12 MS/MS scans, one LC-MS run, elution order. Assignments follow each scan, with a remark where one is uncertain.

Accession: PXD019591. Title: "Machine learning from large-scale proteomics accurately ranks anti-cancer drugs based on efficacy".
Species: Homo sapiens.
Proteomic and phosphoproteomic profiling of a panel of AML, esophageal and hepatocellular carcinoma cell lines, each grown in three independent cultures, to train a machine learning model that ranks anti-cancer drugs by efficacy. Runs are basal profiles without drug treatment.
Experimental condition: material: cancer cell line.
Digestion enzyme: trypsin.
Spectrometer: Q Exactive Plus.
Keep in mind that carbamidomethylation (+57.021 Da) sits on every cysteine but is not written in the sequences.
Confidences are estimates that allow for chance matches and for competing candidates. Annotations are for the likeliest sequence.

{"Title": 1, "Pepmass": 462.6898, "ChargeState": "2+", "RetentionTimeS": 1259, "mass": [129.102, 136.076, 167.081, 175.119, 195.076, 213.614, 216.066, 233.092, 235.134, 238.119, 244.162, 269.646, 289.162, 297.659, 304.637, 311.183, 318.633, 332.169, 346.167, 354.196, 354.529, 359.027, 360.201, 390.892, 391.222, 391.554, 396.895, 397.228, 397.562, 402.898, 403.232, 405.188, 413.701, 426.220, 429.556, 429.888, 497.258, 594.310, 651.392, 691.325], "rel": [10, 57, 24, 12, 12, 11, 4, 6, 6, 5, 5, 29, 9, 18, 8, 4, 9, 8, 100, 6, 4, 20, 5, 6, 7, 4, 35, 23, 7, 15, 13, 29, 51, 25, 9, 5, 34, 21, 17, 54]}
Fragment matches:
175.119,y1 +R
289.162,y2 +N
426.220,y3 +H
497.258,y4 +A
594.310,y5 +P
297.659,y5^2
332.169,y6-98^2
233.092,b2-98
413.701,p-98^2
136.076,Imm-Y
Top candidate: YS(ph)PAHNR
How sure: 99%

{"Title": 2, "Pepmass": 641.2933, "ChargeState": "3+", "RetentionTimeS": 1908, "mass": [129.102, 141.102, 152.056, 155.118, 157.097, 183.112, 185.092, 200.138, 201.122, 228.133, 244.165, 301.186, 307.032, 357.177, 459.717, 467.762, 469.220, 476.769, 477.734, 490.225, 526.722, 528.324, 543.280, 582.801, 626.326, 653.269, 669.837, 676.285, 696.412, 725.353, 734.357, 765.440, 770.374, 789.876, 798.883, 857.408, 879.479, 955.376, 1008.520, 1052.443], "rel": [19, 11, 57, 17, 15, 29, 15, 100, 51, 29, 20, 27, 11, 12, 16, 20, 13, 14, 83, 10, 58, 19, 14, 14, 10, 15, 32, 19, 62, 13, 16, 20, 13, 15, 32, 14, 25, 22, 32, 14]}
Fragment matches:
244.165,y2 +PK
528.324,y5 +GAR
696.412,y7 +PA
228.133,b2 +NL
357.177,b3 +E
129.102,y1-18
765.440,y8-98
879.479,y9-98
1008.520,y10-98
626.326,y13-98^2
669.837,y14-98^2
734.357,y15-98^2
798.883,y16-98^2
200.138,a2
157.097,GV internal
Top candidate: NLEESSGVENS(ph)PAGARPK
How sure: 95%

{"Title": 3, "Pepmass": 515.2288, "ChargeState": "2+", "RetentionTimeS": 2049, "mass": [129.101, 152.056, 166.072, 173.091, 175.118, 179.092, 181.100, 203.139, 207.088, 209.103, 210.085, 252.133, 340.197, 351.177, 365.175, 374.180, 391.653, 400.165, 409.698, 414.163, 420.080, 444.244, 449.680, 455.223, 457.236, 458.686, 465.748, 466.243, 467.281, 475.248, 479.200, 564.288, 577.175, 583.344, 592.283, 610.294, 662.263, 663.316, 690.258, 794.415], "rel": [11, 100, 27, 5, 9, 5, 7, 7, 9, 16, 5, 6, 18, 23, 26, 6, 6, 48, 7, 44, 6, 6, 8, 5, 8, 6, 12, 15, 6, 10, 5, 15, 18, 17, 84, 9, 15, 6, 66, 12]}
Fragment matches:
203.139,y2 +AL
340.197,y3 +H
577.175,b5
690.258,b6 +L
414.163,b7^2 +H
449.680,b8^2 +A
794.415,y8-98
207.088,b2-98
479.200,b5-98
592.283,b6-98
365.175,b7-98^2
662.263,a6
466.243,p-98^2
209.103,HA internal
Top candidate: HS(ph)ASNLHAL
How sure: 95%

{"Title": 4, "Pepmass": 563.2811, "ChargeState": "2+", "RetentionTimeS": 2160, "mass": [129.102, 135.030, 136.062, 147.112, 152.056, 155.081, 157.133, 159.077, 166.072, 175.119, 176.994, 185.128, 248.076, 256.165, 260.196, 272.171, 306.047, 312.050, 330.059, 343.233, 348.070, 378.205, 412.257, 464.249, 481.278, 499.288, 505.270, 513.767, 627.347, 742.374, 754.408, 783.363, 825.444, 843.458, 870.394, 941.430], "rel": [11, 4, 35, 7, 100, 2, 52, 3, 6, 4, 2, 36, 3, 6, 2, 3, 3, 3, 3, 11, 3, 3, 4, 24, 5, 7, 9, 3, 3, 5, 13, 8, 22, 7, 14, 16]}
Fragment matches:
147.112,y1 +K
343.233,y3 +PV
783.363,y7
870.394,y8 +S
941.430,y9 +A
185.128,b2 +AL
256.165,b3 +A
129.102,y1-18
412.257,y4-98
499.288,y5-98
843.458,y9-98
157.133,a2
Top candidate: ALASSVSS(ph)PVK
How sure: 80%
Alternative assignments: ALASSVS(ph)SPVK (prob. 15%)

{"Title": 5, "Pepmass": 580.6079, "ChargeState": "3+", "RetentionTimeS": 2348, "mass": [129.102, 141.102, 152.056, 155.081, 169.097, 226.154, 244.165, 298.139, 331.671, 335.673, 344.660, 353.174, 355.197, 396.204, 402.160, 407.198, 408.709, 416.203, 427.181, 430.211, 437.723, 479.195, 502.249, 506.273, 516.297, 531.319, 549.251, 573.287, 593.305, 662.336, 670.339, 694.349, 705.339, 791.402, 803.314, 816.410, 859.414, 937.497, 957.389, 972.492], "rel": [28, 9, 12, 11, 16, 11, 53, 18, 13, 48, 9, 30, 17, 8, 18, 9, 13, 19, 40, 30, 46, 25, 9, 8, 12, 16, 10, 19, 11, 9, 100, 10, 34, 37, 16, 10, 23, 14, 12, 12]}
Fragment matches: no ion series assigned
Top candidate: no peptide assigned

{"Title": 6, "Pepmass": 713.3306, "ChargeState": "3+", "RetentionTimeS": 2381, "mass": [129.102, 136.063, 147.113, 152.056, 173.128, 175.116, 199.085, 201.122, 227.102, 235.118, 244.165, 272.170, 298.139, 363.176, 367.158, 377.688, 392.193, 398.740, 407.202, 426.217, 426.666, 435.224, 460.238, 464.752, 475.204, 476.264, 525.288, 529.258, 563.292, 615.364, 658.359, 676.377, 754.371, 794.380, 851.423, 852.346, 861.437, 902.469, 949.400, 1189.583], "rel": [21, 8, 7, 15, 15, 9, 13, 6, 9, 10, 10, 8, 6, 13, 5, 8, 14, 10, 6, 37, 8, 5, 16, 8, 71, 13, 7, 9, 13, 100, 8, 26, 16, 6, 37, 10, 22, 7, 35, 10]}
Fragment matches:
147.113,y1 +K
460.238,y4 +PSE
852.346,y7 +PQS(ph)
949.400,y8 +P
475.204,y8^2
201.122,b2 +SL
563.292,b5 +PHQ
676.377,b6 +L
902.469,b8 +PE
1189.583,b11 +ASE
129.102,y1-18
529.258,y5-98
754.371,y7-98
377.688,y7-98^2
851.423,y8-98
426.217,y8-98^2
658.359,b6-18
173.128,a2
227.102,PE internal
235.118,PH internal
298.139,PEA internal
363.176,PHQ internal
Top candidate: SLPHQLPEASEPPQS(ph)PSEK
How sure: 98%

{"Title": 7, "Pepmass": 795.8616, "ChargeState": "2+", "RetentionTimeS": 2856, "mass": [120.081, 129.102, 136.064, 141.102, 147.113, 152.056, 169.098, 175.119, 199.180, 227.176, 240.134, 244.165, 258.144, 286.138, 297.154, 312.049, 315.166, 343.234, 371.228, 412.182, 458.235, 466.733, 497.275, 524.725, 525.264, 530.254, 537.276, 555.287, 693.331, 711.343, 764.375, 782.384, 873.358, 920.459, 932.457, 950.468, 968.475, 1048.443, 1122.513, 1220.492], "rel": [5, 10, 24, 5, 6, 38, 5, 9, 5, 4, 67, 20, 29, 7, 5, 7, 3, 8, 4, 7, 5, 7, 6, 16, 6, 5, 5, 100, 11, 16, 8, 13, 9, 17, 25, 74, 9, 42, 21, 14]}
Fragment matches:
175.119,y1 +R
458.235,y4 +PGE
555.287,y5 +P
1048.443,y10
524.725,y10^2
1220.492,y12 +GD
258.144,b3 +GSL
371.228,b4 +L
537.276,y5-18
711.343,y7-98
782.384,y8-98
950.468,y10-98
1122.513,y12-98
240.134,b3-18
525.264,b6-18
343.234,a4
141.102,PA-28 internal
169.098,PA internal
199.180,LL-28 internal
227.176,LL internal
286.138,LGD internal
Top candidate: GSLLGDPAASS(ph)PPGER
How sure: 80%
Alternative assignments: GSLLGDPAAS(ph)SPPGER (prob. 15%)

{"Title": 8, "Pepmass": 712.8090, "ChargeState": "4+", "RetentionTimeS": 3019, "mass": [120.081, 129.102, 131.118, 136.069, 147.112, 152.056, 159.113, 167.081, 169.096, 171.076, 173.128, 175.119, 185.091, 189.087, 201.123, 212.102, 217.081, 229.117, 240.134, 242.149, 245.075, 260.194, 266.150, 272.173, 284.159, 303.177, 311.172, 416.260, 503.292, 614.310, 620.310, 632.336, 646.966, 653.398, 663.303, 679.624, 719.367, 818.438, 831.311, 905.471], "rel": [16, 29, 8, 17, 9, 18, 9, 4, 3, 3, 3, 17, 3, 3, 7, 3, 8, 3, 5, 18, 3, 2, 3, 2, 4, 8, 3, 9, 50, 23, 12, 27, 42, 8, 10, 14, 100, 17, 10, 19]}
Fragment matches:
175.119,y1 +R
303.177,y2 +Q
416.260,y3 +L
503.292,y4 +S
632.336,y5 +E
719.367,y6 +S
818.438,y7 +V
905.471,y8 +S
242.149,b2 +LQ
653.398,b6
167.081,PS-18 internal
171.076,TS-18 internal
173.128,SL-28 internal
185.091,PS internal
189.087,TS internal
201.123,SL internal
217.081,SE internal
245.075,DE internal
266.150,PSV-18 internal
284.159,PSV internal
120.081,Imm-F
Top candidate: LQKPSVFGNDS(ph)DDDDETSVSESLQR
How sure: 70%
Alternative assignments: LQKPSVFGNDSDDDDET(ph)SVSESLQR (prob. 10%)

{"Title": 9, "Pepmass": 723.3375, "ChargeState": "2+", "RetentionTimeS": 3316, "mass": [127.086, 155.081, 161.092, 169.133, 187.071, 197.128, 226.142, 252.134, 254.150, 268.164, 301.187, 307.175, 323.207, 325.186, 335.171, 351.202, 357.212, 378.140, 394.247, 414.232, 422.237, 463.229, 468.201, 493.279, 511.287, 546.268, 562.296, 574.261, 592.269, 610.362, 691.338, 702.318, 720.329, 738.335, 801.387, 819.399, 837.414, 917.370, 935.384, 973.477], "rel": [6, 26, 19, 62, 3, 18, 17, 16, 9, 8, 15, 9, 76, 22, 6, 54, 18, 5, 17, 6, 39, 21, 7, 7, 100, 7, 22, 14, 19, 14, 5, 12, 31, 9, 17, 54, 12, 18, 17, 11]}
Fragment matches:
161.092,y2 +AA
357.212,y4 +PV
414.232,y5 +G
511.287,y6 +P
187.071,b2 +EG
935.384,b9
738.335,b8-98
837.414,b9-98
917.370,b9-18
252.134,PGP internal
254.150,VPG internal
268.164,PVA internal
325.186,PVQ internal
351.202,VPGP internal
422.237,PGPVA internal
Top candidate: EGASS(ph)PVQVPGPVAA
How sure: 75%
Alternative assignments: EGAS(ph)SPVQVPGPVAA (prob. 15%)

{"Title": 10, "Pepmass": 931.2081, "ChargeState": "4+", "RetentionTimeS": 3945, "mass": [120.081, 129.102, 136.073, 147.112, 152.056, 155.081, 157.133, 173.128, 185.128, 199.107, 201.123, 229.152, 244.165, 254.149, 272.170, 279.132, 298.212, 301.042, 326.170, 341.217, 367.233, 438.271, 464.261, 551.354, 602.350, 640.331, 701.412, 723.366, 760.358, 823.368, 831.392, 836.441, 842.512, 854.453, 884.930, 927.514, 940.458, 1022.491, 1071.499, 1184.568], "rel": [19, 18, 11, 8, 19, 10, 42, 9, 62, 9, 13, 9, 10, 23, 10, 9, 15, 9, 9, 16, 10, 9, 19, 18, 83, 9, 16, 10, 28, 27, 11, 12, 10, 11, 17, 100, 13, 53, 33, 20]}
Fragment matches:
147.112,y1 +K
602.350,y6
701.412,y7 +V
927.514,y9 +PE
464.261,y9^2
185.128,b2 +AI
298.212,b3 +L
551.354,b6 +PGV
129.102,y1-18
201.123,y2-17
884.930,y16-98^2
1022.491,y18-98^2
157.133,a2
155.081,PG internal
254.149,PGV internal
326.170,PEV internal
367.233,LPGV internal
120.081,Imm-F
Top candidate: AILPGVLGSETLSNEVFQES(ph)EEEKQPEVPSSLAK
How sure: 90%

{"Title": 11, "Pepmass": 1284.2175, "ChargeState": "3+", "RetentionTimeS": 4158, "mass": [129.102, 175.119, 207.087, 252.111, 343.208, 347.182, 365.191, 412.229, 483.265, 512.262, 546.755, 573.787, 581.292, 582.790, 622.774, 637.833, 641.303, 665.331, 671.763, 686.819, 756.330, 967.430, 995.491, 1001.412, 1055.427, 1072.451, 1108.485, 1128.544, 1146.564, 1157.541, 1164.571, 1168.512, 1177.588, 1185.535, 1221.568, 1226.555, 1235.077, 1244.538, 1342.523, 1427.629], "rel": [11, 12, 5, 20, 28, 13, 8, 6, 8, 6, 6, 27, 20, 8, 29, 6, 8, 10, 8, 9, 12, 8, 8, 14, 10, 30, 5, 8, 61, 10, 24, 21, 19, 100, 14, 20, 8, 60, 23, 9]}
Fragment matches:
175.119,y1 +R
343.208,y3 +PA
1342.523,y12
671.763,y12^2
252.111,b2 +HN
365.191,b3 +L
512.262,b4 +F
641.303,b5 +E
756.330,b6 +D
1001.412,b8 +NM
1072.451,b9 +A
1185.535,b10 +L
412.229,y4-98
483.265,y5-98
1244.538,y12-98
622.774,y12-98^2
686.819,y13-98^2
347.182,b3-18
1055.427,b9-17
1168.512,b10-17
1157.541,a10
Top candidate: HNLFEDNMALPS(ph)ESVSSLTDLKPPTGS(ph)NQAS(ph)PAR
How sure: 15%
Alternative assignments: HNLFEDNMALPSES(ph)VSSLTDLKPPTGS(ph)NQAS(ph)PAR (prob. 15%); HNLFEDNMALPSESVSS(ph)LTDLKPPTGS(ph)NQAS(ph)PAR (prob. 15%); HNLFEDNMALPSESVS(ph)SLTDLKPPTGS(ph)NQAS(ph)PAR (prob. 15%)

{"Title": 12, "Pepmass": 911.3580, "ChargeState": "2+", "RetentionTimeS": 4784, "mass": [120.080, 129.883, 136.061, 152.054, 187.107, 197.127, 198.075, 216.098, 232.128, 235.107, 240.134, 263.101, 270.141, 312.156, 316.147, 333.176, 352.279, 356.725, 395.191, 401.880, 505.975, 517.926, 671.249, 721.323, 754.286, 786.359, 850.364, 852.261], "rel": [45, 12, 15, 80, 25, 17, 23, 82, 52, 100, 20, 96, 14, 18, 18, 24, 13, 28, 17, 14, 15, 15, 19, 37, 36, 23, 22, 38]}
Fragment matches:
232.128,y2 +NV
333.176,y3 +T
263.101,b2 +DF
721.323,b6
850.364,b7 +E
316.147,y3-17
235.107,a2
197.127,PV internal
216.098,TN internal
312.156,DPV internal
120.080,Imm-F
Top candidate: DFFDPVES(ph)DEDITNV
How sure: 90%